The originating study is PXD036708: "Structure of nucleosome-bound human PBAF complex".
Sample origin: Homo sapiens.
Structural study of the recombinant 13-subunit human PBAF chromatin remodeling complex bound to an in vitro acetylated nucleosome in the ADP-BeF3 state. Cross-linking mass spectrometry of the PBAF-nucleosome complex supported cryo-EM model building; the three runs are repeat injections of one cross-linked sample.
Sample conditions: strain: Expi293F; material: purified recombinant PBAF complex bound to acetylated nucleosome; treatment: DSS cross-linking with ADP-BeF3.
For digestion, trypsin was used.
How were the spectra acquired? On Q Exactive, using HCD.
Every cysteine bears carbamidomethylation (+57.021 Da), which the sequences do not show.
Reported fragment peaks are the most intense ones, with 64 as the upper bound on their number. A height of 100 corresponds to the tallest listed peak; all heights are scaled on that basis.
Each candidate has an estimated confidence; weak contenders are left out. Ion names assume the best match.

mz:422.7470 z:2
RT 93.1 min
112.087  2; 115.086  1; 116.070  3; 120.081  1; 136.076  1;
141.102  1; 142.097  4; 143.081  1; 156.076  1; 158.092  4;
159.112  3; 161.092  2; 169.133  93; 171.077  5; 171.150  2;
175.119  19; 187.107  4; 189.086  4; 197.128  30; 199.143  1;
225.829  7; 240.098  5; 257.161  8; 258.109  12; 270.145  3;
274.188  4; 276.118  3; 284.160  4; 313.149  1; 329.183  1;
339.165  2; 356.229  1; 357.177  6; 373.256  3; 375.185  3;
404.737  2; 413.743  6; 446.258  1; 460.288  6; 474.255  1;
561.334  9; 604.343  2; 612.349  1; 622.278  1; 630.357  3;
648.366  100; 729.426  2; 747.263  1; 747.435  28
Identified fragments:
175.119	y1 +R
274.188	y2 +V
373.256	y3 +V
460.288	y4 +S
561.334	y5 +T
648.366	y6 +S
747.435	y7 +V
197.128	b2 +PV
284.160	b3 +S
158.092	y1-17
257.161	y2-17
356.229	y3-17
630.357	y6-18
729.426	y7-18
169.133	a2
413.743	precursor-18(2+)
159.112	VS-28 internal
161.092	ST-28 internal
171.077	ST-18 internal
171.150	VV-28 internal
187.107	VS internal
189.086	ST internal
199.143	VV internal
258.109	STS-18 internal
276.118	STS internal
375.185	VSTS internal
112.087	imm(R-17)
Rank 1: PVSTSVVR
How sure: 99%
Elemental formula: C36H65N11O12 | Mass error: -2.3 ppm | Share of listed intensity explained: 88% | Backbone bonds with an ion: 7 of 7 | Precursor neutral mass: 843.479 Da | Specificity: one end was not made by the enzyme | Residues the ladder does not order: none